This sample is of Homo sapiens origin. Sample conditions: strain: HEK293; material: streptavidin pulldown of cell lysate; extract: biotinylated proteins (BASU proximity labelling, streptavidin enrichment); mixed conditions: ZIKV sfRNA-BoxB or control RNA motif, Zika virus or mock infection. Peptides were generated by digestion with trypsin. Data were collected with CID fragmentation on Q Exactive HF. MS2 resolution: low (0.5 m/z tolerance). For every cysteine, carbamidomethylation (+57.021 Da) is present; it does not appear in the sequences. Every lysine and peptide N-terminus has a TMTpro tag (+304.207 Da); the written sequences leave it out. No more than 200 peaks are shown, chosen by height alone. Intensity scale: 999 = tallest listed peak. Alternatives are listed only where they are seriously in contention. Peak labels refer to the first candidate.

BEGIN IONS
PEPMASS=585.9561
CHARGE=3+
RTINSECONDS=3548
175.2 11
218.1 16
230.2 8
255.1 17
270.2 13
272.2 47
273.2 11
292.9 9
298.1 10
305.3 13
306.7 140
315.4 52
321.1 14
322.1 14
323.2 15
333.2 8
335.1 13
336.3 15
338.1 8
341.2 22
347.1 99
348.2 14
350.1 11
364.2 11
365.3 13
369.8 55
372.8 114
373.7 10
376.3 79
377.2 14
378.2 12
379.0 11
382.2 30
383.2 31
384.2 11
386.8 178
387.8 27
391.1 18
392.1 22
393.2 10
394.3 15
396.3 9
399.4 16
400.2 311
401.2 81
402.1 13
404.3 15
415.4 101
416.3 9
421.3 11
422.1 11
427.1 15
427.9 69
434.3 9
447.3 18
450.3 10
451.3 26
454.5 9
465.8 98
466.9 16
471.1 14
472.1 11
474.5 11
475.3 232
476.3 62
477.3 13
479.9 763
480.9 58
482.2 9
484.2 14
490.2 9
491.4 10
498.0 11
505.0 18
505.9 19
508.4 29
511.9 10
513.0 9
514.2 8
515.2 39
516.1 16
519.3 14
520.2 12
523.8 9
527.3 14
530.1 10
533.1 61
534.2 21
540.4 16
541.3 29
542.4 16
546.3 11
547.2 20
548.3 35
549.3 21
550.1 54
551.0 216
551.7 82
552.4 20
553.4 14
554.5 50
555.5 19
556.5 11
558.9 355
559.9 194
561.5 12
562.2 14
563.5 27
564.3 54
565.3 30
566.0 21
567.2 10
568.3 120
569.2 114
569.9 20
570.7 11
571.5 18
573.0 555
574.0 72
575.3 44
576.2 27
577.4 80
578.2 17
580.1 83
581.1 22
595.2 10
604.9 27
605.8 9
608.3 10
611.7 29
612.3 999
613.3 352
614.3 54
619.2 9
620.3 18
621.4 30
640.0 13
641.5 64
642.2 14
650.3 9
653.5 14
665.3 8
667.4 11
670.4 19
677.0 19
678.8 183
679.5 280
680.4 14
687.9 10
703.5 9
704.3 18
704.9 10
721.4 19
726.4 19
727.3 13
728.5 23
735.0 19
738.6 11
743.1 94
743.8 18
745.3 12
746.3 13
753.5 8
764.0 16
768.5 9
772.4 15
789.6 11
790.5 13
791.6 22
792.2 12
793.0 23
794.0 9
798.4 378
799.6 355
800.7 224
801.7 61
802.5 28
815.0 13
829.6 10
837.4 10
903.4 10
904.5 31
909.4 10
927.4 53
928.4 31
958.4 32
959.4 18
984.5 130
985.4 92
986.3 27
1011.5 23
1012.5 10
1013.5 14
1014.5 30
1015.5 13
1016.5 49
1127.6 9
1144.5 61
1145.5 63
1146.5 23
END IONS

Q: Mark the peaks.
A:
ion	m/z
y2	272.2
y3	400.2
y4	515.2
y5	612.3
y6	798.4
y7	927.4
y8	984.5
b1	376.3
b2	475.3
b4^2+	386.8
b5^2+	415.4
b6	958.4
b6^2+	479.9
b8^2+	621.4
b9^2+	678.8
b10^2+	743.1
y3-H2O	382.2
y3-NH3	383.2
b3^2+ or y5^2+	306.7
b7^2+ or y9^2+	573.0
precursor-H2O^3+	580.1
b1 M+1	377.2
y3-NH3 M+1	384.2
y3 M+1	401.2
b2 M+1	476.3
y4 M+1	516.1
y5 M+1	613.3
y7 M+1	928.4
b6 M+1	959.4
y8 M+1	985.4

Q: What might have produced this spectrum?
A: AVHCGEWPDQPR (near certain, 99%)

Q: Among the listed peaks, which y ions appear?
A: y2, y3, y4, y5, y6, y7 and y8.

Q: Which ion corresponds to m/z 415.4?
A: Peak m/z 415.4 -> b5^2+: the first 5 residues (AVHCG), charge 2+.